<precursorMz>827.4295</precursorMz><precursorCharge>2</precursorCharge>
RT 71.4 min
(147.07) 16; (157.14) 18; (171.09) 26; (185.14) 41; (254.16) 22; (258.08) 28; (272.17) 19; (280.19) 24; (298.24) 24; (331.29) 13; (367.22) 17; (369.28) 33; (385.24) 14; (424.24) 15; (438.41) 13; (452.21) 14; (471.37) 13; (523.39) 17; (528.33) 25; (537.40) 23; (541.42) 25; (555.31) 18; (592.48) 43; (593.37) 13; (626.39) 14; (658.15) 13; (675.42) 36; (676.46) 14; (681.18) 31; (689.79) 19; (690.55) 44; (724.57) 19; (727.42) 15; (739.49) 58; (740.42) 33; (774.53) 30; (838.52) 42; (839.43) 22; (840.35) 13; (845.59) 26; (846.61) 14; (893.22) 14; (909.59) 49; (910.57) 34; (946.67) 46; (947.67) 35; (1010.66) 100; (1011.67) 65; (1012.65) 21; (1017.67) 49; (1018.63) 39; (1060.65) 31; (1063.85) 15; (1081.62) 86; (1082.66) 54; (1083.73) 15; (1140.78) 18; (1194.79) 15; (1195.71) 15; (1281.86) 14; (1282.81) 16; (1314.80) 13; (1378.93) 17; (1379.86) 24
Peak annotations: y1 +K 147.07; y3 +AI 331.29; y6 +GGM[Oxidation] 592.48; y7 +F 739.49; y8 +V 838.52; y9 +A 909.59; y10 +T 1010.66; y11 +A 1081.62; y11(2+) 541.42; y12 +L 1194.79; y13 +S 1281.86; y14 +P 1378.93; b2-H2O 171.09; b6-H2O 555.31; b7-H2O 626.39; b8-H2O 727.42; y6 13C 593.37; y7 13C 740.42; y8 13C 839.43; y9 13C 910.57; y10 13C 1011.67; y11 13C 1082.66
Sequences that fit:
- STSPSLATAVFGGM[Oxidation]AIK, probability 0.99
Formula: C72H120N18O24S
Explained intensity: 44%
Cleavages seen: 11 of 16
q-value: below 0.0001
Species: Toxoplasma gondii
Order taken from the database: S1-S3, G12-M14, A15-I16

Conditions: The sample was sourced from Toxoplasma gondii. Proteolysis was carried out with trypsin. Analysis was carried out on Orbitrap Eclipse. Low-resolution MS/MS; allow 0.5 m/z on fragment masses.